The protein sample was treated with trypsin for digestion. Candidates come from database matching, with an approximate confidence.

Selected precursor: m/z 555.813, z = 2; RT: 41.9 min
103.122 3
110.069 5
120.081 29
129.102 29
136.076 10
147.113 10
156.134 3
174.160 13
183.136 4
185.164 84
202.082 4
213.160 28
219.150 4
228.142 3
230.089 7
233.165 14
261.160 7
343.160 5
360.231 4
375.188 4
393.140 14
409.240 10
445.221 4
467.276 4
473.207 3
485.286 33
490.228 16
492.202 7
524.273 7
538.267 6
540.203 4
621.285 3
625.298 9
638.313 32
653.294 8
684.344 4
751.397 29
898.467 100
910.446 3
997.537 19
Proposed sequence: IVFINDYVK [confident, 99%]
Molecular formula: C54H83N11O14
Calculated monoisotopic mass: 1109.6121 Da
Cleavages seen: 7 of 8
Measured neutral mass: 1109.611 Da
Specificity: one end was not made by the enzyme
Residues the ladder does not order: Y7-V8
Fragment ions: 147.113 (y1), 409.240 (y3), 524.273 (y4), 638.313 (y5), 751.397 (y6), 898.467 (y7), 997.537 (y8), 213.160 (b2), 360.231 (b3), 129.102 (y1-H2O), 621.285 (y5-NH3), 185.164 (a2), 233.165 (int FI-CO), 261.160 (int FI), 343.160 (int IND), 393.140 (int NDY), 490.228 (int FIND), 120.081 (F immonium), 136.076 (Y immonium)